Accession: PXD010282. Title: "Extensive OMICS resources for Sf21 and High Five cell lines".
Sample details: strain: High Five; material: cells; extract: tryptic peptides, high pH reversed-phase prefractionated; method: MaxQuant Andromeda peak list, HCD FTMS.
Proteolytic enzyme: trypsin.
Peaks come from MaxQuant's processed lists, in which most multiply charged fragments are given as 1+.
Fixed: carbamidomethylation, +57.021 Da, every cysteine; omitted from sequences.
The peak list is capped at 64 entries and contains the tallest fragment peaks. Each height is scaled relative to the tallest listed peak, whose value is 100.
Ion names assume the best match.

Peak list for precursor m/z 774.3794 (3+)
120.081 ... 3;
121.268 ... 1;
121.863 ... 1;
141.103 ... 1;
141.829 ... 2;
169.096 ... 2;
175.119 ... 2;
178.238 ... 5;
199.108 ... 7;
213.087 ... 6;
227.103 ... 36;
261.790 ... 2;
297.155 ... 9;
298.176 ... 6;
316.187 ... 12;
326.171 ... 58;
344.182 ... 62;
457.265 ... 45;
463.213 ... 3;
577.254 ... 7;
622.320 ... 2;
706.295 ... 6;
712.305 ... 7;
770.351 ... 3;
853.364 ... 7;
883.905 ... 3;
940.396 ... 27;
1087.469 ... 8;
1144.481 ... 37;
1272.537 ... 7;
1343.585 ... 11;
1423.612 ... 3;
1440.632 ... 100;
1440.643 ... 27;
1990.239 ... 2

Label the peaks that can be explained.
* 175.119 = y1 +R
* 463.213 = y3 +CQ
* 577.254 = y4 +N
* 706.295 = y5 +E
* 853.364 = y6 +F
* 940.396 = y7 +S
* 1087.469 = y8 +F
* 1144.481 = y9 +G
* 1272.537 = y10 +Q
* 1343.585 = y11 +A
* 1440.632 = y12 +P
* 770.351 = y13++ +V
* 344.182 = b3 +(+42.01)-TSI
* 457.265 = b4 +L
* 1423.612 = y12-NH3
* 712.305 = y12-NH3++
* 213.087 = b2-H2O
* 326.171 = b3-H2O
* 316.187 = a3
* 141.103 = int. PA-CO
* 169.096 = int. PA
* 199.108 = int. PE-CO
* 227.103 = int. PE
* 297.155 = int. PAQ
* 622.320 = int. PEVPAQ
* 120.081 = Imm-F

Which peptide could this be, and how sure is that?
(+42.01)-TSILVPEVPAQGFSFENCQR (confidence 99%)